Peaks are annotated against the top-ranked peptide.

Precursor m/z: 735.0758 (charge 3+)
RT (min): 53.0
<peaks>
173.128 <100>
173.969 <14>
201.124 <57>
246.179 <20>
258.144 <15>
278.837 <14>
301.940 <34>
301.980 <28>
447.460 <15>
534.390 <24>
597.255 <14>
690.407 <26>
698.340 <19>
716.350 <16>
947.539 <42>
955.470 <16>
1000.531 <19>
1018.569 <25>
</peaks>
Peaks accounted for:
246.179 → y2
690.407 → y6
947.539 → y9
1018.569 → y10
201.124 → b2
716.350 → b7
698.340 → b7-H2O
955.470 → b10-H2O
173.128 → a2
258.144 → int VTG
Match: TVEEVTGVTGVIAGTVTETIVK [0.90]
Elemental formula: C96H167N23O35
Calculated monoisotopic mass: 2202.1995 Da
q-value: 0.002
Species: Rhizopus oryzae
Measured neutral mass: 2202.206 Da
Residues whose order the peaks leave open: T1-V2, E3-G7, V8-I12, G14-V16, T17-I20, V21-K22

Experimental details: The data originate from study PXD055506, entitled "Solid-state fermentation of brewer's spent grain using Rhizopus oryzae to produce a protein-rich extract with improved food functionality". Organisms in this study: Hordeum vulgare and Rhizopus arrhizus. The sample was digested using trypsin. How were the spectra acquired? On Q Exactive HF, using HCD.